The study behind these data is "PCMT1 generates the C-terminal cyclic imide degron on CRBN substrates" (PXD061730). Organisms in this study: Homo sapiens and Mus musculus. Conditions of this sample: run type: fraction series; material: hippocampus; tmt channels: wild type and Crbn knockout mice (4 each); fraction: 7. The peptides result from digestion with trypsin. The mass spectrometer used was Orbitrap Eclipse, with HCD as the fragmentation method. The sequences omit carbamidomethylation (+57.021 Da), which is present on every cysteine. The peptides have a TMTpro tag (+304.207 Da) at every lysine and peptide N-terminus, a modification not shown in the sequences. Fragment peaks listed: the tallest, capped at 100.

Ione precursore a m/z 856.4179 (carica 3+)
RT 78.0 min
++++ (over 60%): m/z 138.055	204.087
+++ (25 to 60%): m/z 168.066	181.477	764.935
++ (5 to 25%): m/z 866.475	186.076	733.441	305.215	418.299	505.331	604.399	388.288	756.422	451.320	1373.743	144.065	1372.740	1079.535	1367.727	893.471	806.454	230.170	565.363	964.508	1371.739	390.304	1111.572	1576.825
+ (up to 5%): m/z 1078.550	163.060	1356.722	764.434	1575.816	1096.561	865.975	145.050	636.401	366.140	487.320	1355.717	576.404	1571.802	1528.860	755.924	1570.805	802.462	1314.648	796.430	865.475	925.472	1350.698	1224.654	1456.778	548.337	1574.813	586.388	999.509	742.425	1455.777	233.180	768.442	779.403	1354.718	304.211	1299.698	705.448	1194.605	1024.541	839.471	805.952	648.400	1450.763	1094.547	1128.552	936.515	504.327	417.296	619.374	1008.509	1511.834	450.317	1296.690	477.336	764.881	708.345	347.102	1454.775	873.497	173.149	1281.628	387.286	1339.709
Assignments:
y1 +K: 451.320
y2 +N: 565.363
y3 +A: 636.401
y4 +C: 796.430
y5 +E: 925.472
y6 +V: 1024.541
y7 +S: 1111.572
b1 +L: 418.299
b2 +S: 505.331
b3 +V: 604.399
b4 +E: 733.441
b5 +C: 893.471
b6 +A: 964.508
b7 +N: 1078.550
y2-NH3: 548.337
y3-NH3: 619.374
y4-NH3: 779.403
y7-NH3: 1094.547
b2-H2O: 487.320
b3-H2O: 586.388
a1: 390.304
a2: 477.336
a3: 576.404
a4: 705.448
a5: 865.475
a6: 936.515
oxonium HexNAc fragment: 138.055
oxonium HexNAc fragment: 144.065
oxonium HexNAc-2H2O: 168.066
oxonium HexNAc-H2O: 186.076
oxonium HexNAc: 204.087
oxonium HexHexNAc: 366.140
Y0²⁺: 764.935
Y1²⁺: 866.475
Y0: 1528.860
cleaved tag: 305.215
Possible sequences:
- LSVECANK with an N-glycan of about 1038 Da, composition not settled, high